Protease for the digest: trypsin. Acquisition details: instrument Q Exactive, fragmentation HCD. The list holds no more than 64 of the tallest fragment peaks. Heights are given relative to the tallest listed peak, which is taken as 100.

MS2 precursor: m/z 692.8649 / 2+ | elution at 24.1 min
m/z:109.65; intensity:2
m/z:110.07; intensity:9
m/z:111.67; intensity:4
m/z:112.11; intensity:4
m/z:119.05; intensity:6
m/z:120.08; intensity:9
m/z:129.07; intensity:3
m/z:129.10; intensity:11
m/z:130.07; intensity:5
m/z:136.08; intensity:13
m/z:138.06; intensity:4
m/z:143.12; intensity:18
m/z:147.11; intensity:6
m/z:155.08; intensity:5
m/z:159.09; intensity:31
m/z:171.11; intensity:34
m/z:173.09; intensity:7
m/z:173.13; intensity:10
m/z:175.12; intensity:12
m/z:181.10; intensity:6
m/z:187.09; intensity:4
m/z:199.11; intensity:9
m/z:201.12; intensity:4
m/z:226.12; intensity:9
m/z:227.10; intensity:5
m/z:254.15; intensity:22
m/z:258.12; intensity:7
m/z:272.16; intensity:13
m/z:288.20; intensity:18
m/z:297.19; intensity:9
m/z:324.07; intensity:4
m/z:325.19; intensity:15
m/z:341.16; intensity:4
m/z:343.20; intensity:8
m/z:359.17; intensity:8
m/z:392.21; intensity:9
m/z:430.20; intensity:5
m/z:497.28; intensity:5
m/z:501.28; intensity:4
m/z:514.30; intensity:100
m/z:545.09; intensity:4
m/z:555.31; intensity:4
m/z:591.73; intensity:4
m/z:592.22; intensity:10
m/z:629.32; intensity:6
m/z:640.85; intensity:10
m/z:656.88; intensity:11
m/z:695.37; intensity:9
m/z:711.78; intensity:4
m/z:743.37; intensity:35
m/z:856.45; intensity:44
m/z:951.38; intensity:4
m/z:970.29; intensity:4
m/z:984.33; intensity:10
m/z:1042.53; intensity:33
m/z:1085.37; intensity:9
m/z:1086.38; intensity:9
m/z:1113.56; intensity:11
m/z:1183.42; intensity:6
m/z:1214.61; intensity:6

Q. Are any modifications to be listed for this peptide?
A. No, none.

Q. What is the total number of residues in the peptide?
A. Residues: 12.

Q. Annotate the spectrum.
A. 175.12 y1 +R | 288.20 y2 +I | 514.30 y4 +PE | 629.32 y5 +D | 743.37 y6 +N | 856.45 y7 +L | 1042.53 y8 +W | 1113.56 y9 +A | 1214.61 y10 +T | 171.11 b2 +VA | 272.16 b3 +T | 343.20 b4 +A | 497.28 y4-NH3 | 254.15 b3-H2O | 325.19 b4-H2O | 143.12 a2 | 155.08 internal AT-H2O | 173.09 internal AT | 199.11 internal PE-CO | 227.10 internal PE | 258.12 internal AW | 341.16 internal TAW-H2O | 359.17 internal TAW | 159.09 imm(W)

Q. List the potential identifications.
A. VATAWLNDPEIR [near certain, 99%]

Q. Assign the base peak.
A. m/z 514.30 is y4: the last 4 residues (PEIR), charge 1+.

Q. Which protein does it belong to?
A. Serine carboxypeptidase-like 20 (SCPL20, Q8L7B2, Arabidopsis thaliana), residues 358 to 369 (other genes whose proteins hold it: 4).

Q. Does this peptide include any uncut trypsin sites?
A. None were missed.

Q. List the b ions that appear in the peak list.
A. b2, b3 and b4.